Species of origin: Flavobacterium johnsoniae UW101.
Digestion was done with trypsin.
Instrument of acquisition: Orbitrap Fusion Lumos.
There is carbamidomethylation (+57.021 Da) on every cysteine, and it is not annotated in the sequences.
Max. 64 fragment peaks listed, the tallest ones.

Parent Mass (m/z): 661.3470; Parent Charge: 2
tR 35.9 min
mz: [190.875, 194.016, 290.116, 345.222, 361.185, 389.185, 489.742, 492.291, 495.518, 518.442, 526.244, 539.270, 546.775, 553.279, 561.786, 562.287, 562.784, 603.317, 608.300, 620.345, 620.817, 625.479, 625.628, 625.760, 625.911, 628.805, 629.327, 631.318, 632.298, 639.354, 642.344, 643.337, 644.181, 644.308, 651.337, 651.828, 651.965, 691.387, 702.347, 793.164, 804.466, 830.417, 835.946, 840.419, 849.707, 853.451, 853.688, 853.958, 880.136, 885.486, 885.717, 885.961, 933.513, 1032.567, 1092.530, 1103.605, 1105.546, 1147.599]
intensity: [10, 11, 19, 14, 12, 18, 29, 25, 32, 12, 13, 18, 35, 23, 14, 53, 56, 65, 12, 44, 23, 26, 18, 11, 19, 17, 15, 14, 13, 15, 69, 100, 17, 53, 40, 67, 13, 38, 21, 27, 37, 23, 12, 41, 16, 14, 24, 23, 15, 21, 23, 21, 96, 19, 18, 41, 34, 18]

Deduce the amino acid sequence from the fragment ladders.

The 2+ precursor at m/z 661.3470 corresponds to a neutral mass of 1320.679 Da.

y-ion series, C-terminus onward, starting at 19.018 (water plus a proton):
y ion 345.222: +326.204 = unidentified residues
y ion 492.291: +147.069 = F
y ion 620.345: +128.054 = Q
y ion 691.387: +71.042 = A
y ion 804.466: +113.079 = L/I
y ion 933.513: +129.047 = E
y ion 1032.567: +99.054 = V
y ion 1103.605: +71.038 = A
From the last y ion to the intact peptide (MH+): 218.08 = a gap that could be A + M(+15.99), or M + S

We read the b series from the N-terminus, starting from a proton (1.007):
b ion 290.116: +289.109 = unidentified residues
b ion 389.185: +99.069 = V
b ion 631.318: +242.133 = a gap that could be E + L/I, or K + N
b ion 702.347: +71.029 = A
b ion 830.417: +128.070 = Q
b ion 1147.599: +317.182 = unidentified residues
Step from the final b ion to the whole peptide (MH+ - H2O): 156.08 = R

Across the two ladders, b 1147.599 to the complement of y 345.222: 170.13 = unidentified residues

Sequence with mass gaps: {218.08}AVELAQF{170.13}R. I and L are not distinguished.

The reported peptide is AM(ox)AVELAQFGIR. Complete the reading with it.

218.08: AM(ox), 218.073 by calculation
170.13: GI, 170.106 by calculation
The whole peptide comes to 1320.686 Da, against 1320.679 measured.

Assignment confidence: confident
Annotated peaks:
y8	933.513
y5-NH3	603.317
y5	620.345
y10	1103.605
y6	691.387
y7	804.466
y4	492.291
b8	830.417
b7	702.347
b3	290.116
y9	1032.567
b4	389.185
b11	1147.599
b6	631.318
y3	345.222